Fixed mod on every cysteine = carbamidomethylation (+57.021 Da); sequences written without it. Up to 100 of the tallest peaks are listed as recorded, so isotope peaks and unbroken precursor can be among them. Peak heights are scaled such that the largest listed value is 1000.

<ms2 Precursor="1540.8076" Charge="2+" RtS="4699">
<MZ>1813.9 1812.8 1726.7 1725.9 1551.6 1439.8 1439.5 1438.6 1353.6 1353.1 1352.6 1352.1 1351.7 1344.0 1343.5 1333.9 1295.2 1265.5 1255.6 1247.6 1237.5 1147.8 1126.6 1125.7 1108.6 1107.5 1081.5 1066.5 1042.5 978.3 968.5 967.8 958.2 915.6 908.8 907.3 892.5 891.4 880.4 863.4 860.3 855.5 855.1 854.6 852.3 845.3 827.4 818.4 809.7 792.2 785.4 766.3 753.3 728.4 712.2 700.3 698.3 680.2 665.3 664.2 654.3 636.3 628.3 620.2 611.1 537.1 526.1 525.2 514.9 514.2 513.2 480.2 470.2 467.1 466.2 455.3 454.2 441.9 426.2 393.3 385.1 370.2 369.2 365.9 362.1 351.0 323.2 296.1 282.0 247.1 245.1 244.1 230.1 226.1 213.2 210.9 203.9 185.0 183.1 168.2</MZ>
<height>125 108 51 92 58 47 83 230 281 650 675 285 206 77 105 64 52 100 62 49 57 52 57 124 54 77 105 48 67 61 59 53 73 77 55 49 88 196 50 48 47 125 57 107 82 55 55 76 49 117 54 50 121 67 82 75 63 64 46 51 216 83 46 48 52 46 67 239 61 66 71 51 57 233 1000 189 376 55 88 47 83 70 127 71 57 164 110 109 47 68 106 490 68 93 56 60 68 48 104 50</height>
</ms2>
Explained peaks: [(244.1, "y2"), (454.2, "y4"), (525.2, "y5"), (654.3, "y6"), (753.3, "y7"), (1125.7, "y11"), (1351.7, "y13"), (1438.6, "y14"), (1725.9, "y17"), (863.4, "y17²⁺"), (1812.8, "y18"), (1352.6, "y27²⁺"), (728.4, "b7"), (226.1, "y2-H2O"), (636.3, "y6-H2O"), (1107.5, "y11-H2O"), (1237.5, "y12-NH3"), (247.1, "b2-H2O"), (611.1, "b6-H2O"), (700.3, "a7"), (854.6, "y8 or y17-H2O²⁺"), (526.1, "y5 isotope"), (1126.6, "y11 isotope"), (1439.5, "y14 isotope"), (1726.7, "y17 isotope"), (1813.9, "y18 isotope")]
Possible sequences:
  YTLPPGVDPTQVSSSLSPEGTLTVEAPLPK | confident
Share of listed intensity explained: 35%
Bonds covered: 12 of 29
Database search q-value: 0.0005
Measured neutral mass: 3079.601 Da
Order not shown by the fragments: Y1-L3, P4-V7, D8-V12, S14-L16, P18-E19, G20-T23, P27-L28, P29-K30

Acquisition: The digestion used trypsin. Ion dissociation was performed by HCD. Fragments were measured at unit resolution, so match them within 0.5 m/z.